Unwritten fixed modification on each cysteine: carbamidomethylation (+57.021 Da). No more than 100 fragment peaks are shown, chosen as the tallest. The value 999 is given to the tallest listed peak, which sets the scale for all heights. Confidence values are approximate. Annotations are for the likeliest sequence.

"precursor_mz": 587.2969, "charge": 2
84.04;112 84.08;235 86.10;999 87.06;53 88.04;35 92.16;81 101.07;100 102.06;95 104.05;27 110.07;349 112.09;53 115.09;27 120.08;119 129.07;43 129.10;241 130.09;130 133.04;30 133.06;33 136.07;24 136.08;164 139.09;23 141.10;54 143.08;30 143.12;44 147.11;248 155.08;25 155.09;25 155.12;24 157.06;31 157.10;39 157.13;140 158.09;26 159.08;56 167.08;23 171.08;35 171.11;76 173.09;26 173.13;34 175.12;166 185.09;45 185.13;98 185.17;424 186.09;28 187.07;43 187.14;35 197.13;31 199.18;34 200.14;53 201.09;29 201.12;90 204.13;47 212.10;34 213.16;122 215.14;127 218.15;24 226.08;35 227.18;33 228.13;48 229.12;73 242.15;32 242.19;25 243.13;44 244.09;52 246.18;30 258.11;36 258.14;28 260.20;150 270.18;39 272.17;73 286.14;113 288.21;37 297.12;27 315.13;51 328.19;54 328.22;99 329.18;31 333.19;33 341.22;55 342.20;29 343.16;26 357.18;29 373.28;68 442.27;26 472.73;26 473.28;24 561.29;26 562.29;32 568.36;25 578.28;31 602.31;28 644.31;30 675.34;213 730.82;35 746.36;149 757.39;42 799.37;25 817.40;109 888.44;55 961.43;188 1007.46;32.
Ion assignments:
* 175.12 = y1
* 288.21 = y2
* 442.27 = y4
* 602.31 = y5
* 746.36 = y7
* 817.40 = y8
* 888.44 = y9
* 171.11 = b2
* 286.14 = b3
* 357.18 = b4
* 158.09 = y1-17
* 143.12 = a2
* 258.14 = a3
* 329.18 = a4
* 578.28 = precursor-18^2+
* 244.09 = int GDA
* 258.11 = int DAA
* 315.13 = int GDAA
* 86.10 = immonium L/I
* 88.04 = immonium D
* 112.09 = immonium R-17
* 133.04 = immonium C(cam)
Match: LGDAAGSCPGIR
Confidence: good, 90%
Calculated monoisotopic mass: 1172.5608 Da
Explained intensity: 28%
Cleavages seen: 8 of 11
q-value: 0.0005
Protein's organism: Mus musculus
Observed mass: 1172.579 Da
Stretches of unproven order: L1-G2, G6-S7, P9-G10

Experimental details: Taxonomy: Mus musculus. Experimental condition: material: brain tryptic digest; dose: 100 ng peptide injected. The peptides result from digestion with trypsin. How were the spectra acquired? On Q Exactive, using HCD.